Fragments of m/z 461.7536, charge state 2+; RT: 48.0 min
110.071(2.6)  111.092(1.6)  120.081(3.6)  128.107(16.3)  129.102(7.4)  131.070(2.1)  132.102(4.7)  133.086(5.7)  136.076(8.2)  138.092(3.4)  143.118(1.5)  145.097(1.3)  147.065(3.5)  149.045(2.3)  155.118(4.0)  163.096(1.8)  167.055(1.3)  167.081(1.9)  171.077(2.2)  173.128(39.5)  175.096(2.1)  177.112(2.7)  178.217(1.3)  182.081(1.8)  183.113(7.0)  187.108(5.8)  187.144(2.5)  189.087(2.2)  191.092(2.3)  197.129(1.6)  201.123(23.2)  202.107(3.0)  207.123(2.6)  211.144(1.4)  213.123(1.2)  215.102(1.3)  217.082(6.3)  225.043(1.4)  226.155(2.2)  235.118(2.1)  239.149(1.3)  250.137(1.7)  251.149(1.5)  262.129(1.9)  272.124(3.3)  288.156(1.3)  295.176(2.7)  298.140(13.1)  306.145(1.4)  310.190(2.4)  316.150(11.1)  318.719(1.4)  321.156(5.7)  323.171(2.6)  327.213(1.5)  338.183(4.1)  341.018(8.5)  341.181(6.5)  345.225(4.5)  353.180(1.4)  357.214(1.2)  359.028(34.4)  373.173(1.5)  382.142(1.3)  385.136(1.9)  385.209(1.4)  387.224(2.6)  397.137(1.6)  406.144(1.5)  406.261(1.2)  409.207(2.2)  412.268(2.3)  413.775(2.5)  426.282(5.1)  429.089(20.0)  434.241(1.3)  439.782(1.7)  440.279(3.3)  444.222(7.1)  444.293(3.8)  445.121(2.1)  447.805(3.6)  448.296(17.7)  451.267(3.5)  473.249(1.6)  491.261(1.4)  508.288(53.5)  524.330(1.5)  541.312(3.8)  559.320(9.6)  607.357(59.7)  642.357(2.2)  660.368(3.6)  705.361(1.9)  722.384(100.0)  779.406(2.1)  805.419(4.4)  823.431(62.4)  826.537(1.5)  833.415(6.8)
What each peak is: 182.081 y1, 338.183 y2, 451.267 y3, 508.288 y4, 607.357 y5, 722.384 y6, 823.431 y7, 201.123 b2, 316.150 b3, 321.156 y2-NH3, 434.241 y3-NH3, 491.261 y4-NH3, 705.361 y6-NH3, 353.180 y6-NH3^2+, 805.419 y7-H2O, 183.113 b2-H2O, 298.140 b3-H2O, 173.128 a2, 288.156 a3, 187.108 DV-CO internal, 189.087 TD-CO internal, 215.102 DV internal, 217.082 TD internal, 272.124 DVG internal, 327.213 GIR internal, 373.173 TDVG internal, 385.209 DVGI internal, 426.282 VGIR internal, 136.076 immonium Y
Assignment: VTDVGIRY
Confidence: 0.99
Modifications: none | Formula: C41H67N11O13 | Mass error: +0.7 ppm | Bonds covered: 7 of 7 | Protein's organism: Homo sapiens | Residues the ladder does not order: none

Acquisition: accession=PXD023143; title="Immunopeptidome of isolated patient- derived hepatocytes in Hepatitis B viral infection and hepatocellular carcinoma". Sample origin: Homo sapiens. Conditions of this sample: extract: HLA-I bound peptides (immunoprecipitation). There was no protease digestion in this experiment. Data were collected with HCD fragmentation on Orbitrap Fusion Lumos.